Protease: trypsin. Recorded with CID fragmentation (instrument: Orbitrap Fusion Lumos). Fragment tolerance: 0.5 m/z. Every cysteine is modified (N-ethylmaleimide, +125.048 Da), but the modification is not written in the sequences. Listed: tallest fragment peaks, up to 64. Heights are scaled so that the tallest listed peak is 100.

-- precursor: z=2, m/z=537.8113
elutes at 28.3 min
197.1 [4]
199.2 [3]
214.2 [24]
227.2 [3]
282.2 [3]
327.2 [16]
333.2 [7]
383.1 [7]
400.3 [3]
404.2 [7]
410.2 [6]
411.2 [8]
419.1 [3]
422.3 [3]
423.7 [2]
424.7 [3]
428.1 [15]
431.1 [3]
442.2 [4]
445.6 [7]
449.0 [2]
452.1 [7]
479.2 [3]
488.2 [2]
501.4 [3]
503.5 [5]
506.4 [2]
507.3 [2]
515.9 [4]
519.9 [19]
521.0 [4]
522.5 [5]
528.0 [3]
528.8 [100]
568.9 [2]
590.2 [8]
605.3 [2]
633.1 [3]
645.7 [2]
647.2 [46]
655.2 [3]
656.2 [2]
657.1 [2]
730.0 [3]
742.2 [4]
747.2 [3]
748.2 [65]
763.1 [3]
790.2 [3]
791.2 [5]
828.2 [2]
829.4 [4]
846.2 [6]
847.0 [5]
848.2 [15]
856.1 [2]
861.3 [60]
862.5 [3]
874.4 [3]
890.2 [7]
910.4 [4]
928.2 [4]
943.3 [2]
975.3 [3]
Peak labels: 333.2 y3, 404.2 y4, 590.2 y6, 647.2 y7, 748.2 y8, 861.3 y9, 214.2 b2, 327.2 b3, 428.1 b4, 742.2 b8, 829.4 b9, 197.1 b2-17, 410.2 b4-18, 411.2 b4-17, 910.4 b10-18, 528.8 precursor-18^2, 862.5 y9+i
Best match: VNLTGSVASVK
Estimated probability: 99%
Also possible: none
Modified residues: none
Theoretical neutral mass: 1073.6081 Da
Error: -0.0 ppm
Intensity explained: 67%
Bond coverage: 7 of 10